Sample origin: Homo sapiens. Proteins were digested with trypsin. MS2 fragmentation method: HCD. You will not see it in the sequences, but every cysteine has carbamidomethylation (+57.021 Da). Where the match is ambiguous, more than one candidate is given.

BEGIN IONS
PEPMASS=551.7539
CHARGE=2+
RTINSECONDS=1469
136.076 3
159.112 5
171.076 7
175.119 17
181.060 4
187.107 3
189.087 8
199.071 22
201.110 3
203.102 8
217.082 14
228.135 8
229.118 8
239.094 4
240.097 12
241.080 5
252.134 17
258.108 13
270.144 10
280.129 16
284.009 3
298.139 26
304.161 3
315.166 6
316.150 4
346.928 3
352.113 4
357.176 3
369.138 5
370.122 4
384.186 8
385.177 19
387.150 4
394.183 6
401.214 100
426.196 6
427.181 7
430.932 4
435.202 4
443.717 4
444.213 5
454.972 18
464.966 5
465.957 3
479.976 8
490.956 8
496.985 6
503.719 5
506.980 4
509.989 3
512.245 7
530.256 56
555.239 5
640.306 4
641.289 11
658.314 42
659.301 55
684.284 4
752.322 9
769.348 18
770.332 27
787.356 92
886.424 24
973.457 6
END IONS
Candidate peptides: {"ESVQQ[+0.9840]EPER": 0.55, "ESVQ[+0.9840]QEPER": 0.45}
Protein match: Ubiquitin-conjugating enzyme E2 E2 (UBE2E2, Q96LR5)
Location: 25-33
Precursor neutral mass: 1101.493 Da
Labelled peaks (best match):
int SV-CO 159.112
y1 175.119
int SV 187.107
a2 189.087
b2-H2O 199.071
b2 217.082
int VQ 228.135
int QQ[+0.9840] 258.108
b3-H2O 298.139
y2 304.161
int SVQ 315.166
b3 316.150
int VQQ[+0.9840] 357.176
int QQ[+0.9840]E-H2O 369.138
y3-NH3 384.186
y6-H2O^2 385.177
int QQ[+0.9840]E 387.150
y6^2 394.183
y3 401.214
b4-H2O 426.196
b4-NH3 427.181
y7-NH3^2 435.202
y7^2 443.717
b4 444.213
y4-H2O 512.245
y4 530.256
b5-H2O 555.239
y5-H2O 641.289
y5 659.301
b6-H2O 684.284
y6-H2O 769.348
y6-NH3 770.332
y6 787.356
y7 886.424
y8 973.457